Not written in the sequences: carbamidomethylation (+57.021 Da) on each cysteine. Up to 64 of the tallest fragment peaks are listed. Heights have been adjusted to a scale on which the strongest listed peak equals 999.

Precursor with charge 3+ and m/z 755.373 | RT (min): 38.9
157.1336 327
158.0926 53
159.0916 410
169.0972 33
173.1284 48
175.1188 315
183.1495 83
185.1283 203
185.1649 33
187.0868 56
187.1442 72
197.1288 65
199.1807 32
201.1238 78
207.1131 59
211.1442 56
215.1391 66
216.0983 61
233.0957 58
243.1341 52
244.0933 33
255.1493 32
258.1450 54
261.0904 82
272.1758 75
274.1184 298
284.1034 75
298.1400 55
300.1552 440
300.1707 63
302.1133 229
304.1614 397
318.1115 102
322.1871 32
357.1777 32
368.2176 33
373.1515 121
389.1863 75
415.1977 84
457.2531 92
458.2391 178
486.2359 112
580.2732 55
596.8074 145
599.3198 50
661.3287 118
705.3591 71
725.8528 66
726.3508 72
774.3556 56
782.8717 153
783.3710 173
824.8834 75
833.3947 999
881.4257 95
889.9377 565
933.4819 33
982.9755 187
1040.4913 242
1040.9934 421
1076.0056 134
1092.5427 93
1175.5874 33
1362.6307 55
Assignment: LADWLTNEENQTIRFEER 99%
PTMs: none
Monoisotopic mass: 2263.0869 Da
Intensity explained: 83%
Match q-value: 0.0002
From protein: ABC transporter, solute-binding protein (cycB_2, C7GBY2)
Position in protein: 343-360
Organism: Roseburia intestinalis
Order not shown by the fragments: N10-R14, F15-E16
Assigned peaks: {"a2": 157.1336, "y1-NH3": 158.0926, "imm. W": 159.0916, "y1": 175.1188, "b2": 185.1283, "int(LT-CO)": 187.1442, "int(LT-H2O)": 197.1288, "int(LT)": 215.1391, "int(TN)": 216.0983, "int(NE)": 244.0933, "int(WL-CO)": 272.1758, "int(DW-CO)": 274.1184, "b3": 300.1552, "int(WL)": 300.1707, "int(DW)": 302.1133, "y2": 304.1614, "int(ADW)": 373.1515, "y3-H2O": 415.1977, "a4": 458.2391, "b4": 486.2359, "y4": 580.2732, "y9++": 596.8074, "b5": 599.3198, "y10++": 661.3287, "y11++": 725.8528, "y11++ isotope": 726.3508, "y12-NH3++": 774.3556, "y12++": 782.8717, "y12++ isotope": 783.3710, "y13-NH3++": 824.8834, "y13++": 833.3947, "y14-NH3++": 881.4257, "y14++": 889.9377, "y7-NH3": 933.4819, "y15++": 982.9755, "y16++": 1040.4913, "y16++ isotope": 1040.9934, "y17++": 1076.0056, "y9-NH3": 1175.5874}

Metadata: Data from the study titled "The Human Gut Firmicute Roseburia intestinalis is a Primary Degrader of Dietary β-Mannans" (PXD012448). The origin of the sample is Roseburia intestinalis L1-82. Sample details: strain: L1-82; genome: PRJNA30005; medium: YCFA with 0.5% acetylated galactoglucomannan; time: mid-exponential phase. Proteolysis: trypsin. Fragmentation by HCD; spectra measured on Q Exactive.